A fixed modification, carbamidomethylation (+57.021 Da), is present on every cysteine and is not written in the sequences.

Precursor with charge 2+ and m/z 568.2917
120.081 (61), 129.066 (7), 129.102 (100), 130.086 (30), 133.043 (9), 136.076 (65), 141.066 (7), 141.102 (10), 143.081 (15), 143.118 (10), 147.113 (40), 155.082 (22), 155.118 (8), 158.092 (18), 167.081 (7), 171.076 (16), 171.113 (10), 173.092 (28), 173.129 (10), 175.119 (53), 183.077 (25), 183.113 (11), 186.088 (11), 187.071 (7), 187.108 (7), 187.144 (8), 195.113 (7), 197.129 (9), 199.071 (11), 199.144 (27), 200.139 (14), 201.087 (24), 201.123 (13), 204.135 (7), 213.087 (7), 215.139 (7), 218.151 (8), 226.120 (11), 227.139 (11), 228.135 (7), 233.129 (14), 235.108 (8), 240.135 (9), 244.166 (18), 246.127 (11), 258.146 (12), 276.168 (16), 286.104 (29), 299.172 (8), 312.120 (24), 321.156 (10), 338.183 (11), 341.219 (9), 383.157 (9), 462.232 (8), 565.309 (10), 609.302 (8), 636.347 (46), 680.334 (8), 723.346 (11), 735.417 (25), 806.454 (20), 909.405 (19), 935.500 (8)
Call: EAEAVANIYR (99%)
Mods: none
Monoisotopic mass: 1134.5669 Da
Precursor mass error: +1.7 ppm
Intensity explained: 35%
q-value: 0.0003
Observed mass: 1134.569 Da
Order not fixed by the main ion series: E1-A2, N7-I8
Annotated peaks:
imm. Y	136.076
y1-17	158.092
a2	173.092
y1	175.119
b2-18	183.077
b2	201.087
internal ANI	299.172
b3-18	312.120
y2-17	321.156
y2	338.183
b4-18	383.157
y4	565.309
y5	636.347
y6	735.417
y7	806.454
y8	935.500

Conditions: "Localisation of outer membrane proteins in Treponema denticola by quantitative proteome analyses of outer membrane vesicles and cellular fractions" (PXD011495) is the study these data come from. Taxonomy: Treponema denticola ATCC 35405. The sample: strain: ATCC 35405. Proteins were digested with trypsin. Spectra from Q Exactive, fragmentation method HCD.